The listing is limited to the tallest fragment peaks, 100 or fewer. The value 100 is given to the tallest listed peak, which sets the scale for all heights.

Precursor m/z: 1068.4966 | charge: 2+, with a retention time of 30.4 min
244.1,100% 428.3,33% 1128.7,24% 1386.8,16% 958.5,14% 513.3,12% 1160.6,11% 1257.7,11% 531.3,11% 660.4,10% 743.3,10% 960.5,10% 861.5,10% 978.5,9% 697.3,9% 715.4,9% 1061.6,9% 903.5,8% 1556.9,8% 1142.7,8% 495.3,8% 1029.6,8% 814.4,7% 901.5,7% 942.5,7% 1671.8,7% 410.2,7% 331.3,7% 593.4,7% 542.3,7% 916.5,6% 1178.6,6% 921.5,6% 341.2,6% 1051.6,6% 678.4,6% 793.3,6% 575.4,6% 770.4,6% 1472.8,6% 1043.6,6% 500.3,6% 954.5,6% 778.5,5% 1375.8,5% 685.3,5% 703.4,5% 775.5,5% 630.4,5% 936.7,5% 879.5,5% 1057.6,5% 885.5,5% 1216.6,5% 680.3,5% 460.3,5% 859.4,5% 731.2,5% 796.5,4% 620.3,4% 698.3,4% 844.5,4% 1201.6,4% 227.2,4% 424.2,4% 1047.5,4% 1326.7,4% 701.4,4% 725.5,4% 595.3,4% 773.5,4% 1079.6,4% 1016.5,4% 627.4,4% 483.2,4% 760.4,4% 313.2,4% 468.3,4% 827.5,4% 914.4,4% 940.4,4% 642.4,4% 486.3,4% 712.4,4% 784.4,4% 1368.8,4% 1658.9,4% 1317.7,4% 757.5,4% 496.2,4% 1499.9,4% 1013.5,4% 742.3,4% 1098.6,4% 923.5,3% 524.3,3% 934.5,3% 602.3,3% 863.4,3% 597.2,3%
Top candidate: SITGTAFDQGTVGSAGGSNPSPQ, 99%
Modified residues: none
Chemical formula: C88H138N26O36
Calculated mass: 2134.9767 Da
Explained intensity: 48%
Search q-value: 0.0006
Precursor neutral mass: 2134.979 Da
Order taken from the database: S1-T5, G16-S18, P20-S21, P22-Q23
Labelled peaks:
227.2  y2-NH3
244.1  y2
313.2  y3-H2O
341.2  b4-H2O
410.2  y4-H2O
428.3  y4
460.3  b5
513.3  b6-H2O
524.3  y5-H2O
531.3  b6
542.3  y5
660.4  b7-H2O
678.4  b7
743.3  y8
775.5  b8-H2O
793.3  b8
796.5  y9-H2O
814.4  y9
901.5  y10
903.5  b9-H2O
921.5  b9
940.4  y11-H2O
958.5  y11
960.5  b10-H2O
978.5  b10
1051.6  a11
1057.6  y12
1061.6  b11-H2O
1079.6  b11
1160.6  b12-H2O
1178.6  b12
1326.7  y15-NH3

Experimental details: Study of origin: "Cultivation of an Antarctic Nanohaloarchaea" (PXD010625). Conditions of this sample: run type: fraction series; organism: Candidatus Nanohaloarchaeum antarcticus with Halorubrum lacusprofundi (enrichment co-culture); material: cells (whole cell protein extract); extract: SDS-PAGE gel slice, in-gel trypsin digest; fraction: gel slice 95-175 kDa. Protease for the digest: trypsin. Mass spectrometer: Orbitrap Fusion Lumos. MS2 resolution: low (0.5 m/z tolerance).